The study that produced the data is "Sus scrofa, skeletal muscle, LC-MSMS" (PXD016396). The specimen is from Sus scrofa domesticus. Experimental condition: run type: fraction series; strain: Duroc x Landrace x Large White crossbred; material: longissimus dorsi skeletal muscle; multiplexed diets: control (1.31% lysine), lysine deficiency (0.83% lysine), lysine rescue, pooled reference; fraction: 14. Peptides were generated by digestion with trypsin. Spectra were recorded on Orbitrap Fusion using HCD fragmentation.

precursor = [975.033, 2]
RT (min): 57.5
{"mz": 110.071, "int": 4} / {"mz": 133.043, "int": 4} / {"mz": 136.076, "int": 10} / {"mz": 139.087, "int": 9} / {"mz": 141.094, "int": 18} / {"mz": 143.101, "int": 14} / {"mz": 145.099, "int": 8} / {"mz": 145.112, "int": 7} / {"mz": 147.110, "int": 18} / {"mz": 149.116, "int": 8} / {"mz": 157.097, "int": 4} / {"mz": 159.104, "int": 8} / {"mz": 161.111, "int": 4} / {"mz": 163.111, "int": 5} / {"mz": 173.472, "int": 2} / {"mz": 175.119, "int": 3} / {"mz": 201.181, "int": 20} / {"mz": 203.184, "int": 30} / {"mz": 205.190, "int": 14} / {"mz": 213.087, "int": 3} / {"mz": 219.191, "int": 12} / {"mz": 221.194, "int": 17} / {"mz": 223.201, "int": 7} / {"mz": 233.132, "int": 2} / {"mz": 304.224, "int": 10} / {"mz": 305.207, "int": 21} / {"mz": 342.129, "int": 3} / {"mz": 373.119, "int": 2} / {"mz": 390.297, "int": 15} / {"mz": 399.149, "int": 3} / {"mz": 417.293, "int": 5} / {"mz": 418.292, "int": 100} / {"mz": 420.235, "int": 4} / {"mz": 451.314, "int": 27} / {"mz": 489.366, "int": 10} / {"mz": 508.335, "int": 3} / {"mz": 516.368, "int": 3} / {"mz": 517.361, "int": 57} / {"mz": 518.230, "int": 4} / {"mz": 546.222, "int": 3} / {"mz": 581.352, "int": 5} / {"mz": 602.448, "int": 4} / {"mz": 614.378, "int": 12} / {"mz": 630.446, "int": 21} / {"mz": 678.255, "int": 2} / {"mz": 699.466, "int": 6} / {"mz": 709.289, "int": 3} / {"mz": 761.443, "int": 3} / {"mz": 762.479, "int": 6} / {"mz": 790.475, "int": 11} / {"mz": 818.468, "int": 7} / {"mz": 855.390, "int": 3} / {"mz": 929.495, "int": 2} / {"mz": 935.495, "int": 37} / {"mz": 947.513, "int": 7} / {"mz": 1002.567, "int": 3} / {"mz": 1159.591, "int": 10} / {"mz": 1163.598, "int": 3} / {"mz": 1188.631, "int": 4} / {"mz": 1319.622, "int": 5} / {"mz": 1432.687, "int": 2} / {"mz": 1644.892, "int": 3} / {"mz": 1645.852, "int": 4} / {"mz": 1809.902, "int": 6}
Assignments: 133.043 [Imm-C(cam)], 136.076 [Imm-Y], 213.087 [internal PD], 342.129 [internal PDE], 373.119 [internal C[+57.0215]PD], 390.297 [a_1], 399.149 [internal PDEG], 418.292 [b_1], 451.314 [y_1], 489.366 [a_2], 517.361 [b_2], 602.448 [a_3], 614.378 [y_2], 630.446 [b_3], 761.443 [y_3], 762.479 [a_4], 790.475 [b_4], 818.468 [y_4], 929.495 [y_5-H2O], 947.513 [y_5], 1002.567 [b_6], 1159.591 [y_7], 1188.631 [b_8], 1319.622 [y_8], 1432.687 [y_9]
Candidates, best first:
1. [+304.2054]-LVIC[+57.0215]PDEGFYK[+304.2054] - 99%
PTMs: an iTRAQ 8-plex tag on the N-terminus, carbamidomethylation on C4 and an iTRAQ 8-plex tag on K11; Theoretical neutral mass: 1948.0589 Da; Matched intensity: 50%; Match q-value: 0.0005; Neutral mass: 1948.051 Da; Order taken from the database: P5-D6